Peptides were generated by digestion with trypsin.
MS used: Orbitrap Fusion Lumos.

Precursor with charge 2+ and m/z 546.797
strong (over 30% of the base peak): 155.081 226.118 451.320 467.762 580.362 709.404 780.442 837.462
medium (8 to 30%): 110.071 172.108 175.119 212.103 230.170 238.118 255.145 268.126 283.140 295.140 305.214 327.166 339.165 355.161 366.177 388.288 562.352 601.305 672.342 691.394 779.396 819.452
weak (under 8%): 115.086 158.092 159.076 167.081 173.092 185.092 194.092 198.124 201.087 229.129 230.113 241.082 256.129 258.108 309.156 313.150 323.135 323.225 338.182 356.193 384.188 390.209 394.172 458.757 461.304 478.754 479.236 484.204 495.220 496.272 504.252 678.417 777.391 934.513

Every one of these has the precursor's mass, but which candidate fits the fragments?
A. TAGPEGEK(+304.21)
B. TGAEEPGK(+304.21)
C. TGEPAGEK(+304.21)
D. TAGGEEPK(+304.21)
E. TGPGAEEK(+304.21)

E

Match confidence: very high
Peak labels: 451.320: y1, 580.362: y2, 709.404: y3, 837.462: y5, 155.081: int(GP), 226.118: int(PGA), 467.762: y6 2+, 780.442: y4, 212.103: int(GPG), 691.394: y3-H2O, 355.161: int(PGAE), 562.352: y2-H2O, 305.214: intact tag, 295.140: b4-H2O, 238.118: b3-H2O, 366.177: b5-H2O, 283.140: int(GPGA), 819.452: y5-H2O, 313.150: b4, 484.204: int(PGAEE), 159.076: b2, 173.092: int(AE-CO), 201.087: int(AE), 384.188: b5, 458.757: y6-H2O 2+, 258.108: int(GAE), 495.220: b6-H2O, 256.129: b3, 356.193: a5, 934.513: y6, 496.272: y7 2+